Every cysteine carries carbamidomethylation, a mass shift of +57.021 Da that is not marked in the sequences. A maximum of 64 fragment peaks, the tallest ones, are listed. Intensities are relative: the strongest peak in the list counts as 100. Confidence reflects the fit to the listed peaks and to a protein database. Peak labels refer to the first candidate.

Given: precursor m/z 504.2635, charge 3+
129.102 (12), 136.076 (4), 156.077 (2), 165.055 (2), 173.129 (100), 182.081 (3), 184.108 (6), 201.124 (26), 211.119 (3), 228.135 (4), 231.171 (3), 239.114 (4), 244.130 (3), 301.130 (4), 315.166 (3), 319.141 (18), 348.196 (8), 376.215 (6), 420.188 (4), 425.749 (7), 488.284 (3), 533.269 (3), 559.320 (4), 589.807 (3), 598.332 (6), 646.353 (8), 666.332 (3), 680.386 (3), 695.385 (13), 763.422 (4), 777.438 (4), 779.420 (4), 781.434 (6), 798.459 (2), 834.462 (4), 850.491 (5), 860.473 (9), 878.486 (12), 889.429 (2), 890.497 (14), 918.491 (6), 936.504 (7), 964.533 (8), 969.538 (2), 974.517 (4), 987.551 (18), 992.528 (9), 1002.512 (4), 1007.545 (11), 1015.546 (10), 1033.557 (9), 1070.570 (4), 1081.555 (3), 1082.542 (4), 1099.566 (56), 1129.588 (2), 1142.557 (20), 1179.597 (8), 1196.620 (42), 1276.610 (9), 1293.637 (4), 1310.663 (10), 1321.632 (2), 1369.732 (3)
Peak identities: Y immonium 136.076, a2 173.129, y1 182.081, b2 201.124, TH-CO internal 211.119, LN internal 228.135, TH internal 239.114, y2-H2O 301.130, b3 315.166, y2 319.141, y3 420.188, y10-H2O²⁺ 589.807, PIRQGQ internal 680.386, y7 889.429, y8 1002.512, y9-H2O 1081.555, y9-NH3 1082.542, y9 1099.566, y10-NH3 1179.597, y10 1196.620, y11-NH3 1293.637, y11 1310.663
Peptide candidates:
1) SLNPPIRQGQTHY, probability 99%
Elemental formula: C66H103N21O20
Intensity explained: 53%
Cleavages seen: 8 of 12
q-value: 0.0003
Protein: FACT complex subunit ssrp1-B (hmg-3, O01683)
Position in protein: 259-271

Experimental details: Species sampled: Caenorhabditis elegans. Recorded for this sample: strain: syp-4::ha(ie29); gfp::cosa-1(meIs8); genotype: HA-tagged SYP-4, GFP-tagged COSA-1; material: meiotic nuclei from germline; time: young adult (48 hours after L1); medium: peptone-enriched nematode growth medium with E. coli OP50; treatment: bait: anti-HA antibody (SYP-4::HA); extract: anti-HA immunoprecipitation, in-gel digestion. Digestion protease: chymotrypsin.